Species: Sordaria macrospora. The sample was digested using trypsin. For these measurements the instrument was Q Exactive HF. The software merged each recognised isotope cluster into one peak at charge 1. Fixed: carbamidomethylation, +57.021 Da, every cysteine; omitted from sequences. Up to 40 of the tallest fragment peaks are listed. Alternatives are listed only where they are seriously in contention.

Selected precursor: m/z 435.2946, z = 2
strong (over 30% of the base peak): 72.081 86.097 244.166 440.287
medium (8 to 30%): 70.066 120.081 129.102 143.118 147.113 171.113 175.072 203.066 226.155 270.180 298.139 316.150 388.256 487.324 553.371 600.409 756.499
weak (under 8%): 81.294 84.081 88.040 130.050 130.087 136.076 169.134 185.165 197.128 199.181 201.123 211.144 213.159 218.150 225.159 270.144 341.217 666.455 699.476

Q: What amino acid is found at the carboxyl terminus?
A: That is lysine (K).

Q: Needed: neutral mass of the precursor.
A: 868.575 Da, obtained as 2 × (m/z − 1.00728).

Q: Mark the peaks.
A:
  72.081 imm(V)
  84.081 imm(K-NH3)
  86.097 imm(L/I)
  129.102 y1-H2O
  130.087 y1-NH3
  143.118 a2
  147.113 y1
  171.113 b2
  185.165 internal VL-CO
  201.123 y2-NH3
  213.159 internal VL
  218.150 y2
  244.166 y5^2
  270.180 b3
  341.217 internal VGLA
  388.256 y4
  487.324 y5
  600.409 y6
  699.476 y7
  756.499 y8

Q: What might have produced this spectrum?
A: LGVLVGLAK
Chance of being right: 99%
Not ruled out: none

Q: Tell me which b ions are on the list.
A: b2 and b3.

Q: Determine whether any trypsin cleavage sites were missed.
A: Zero missed sites.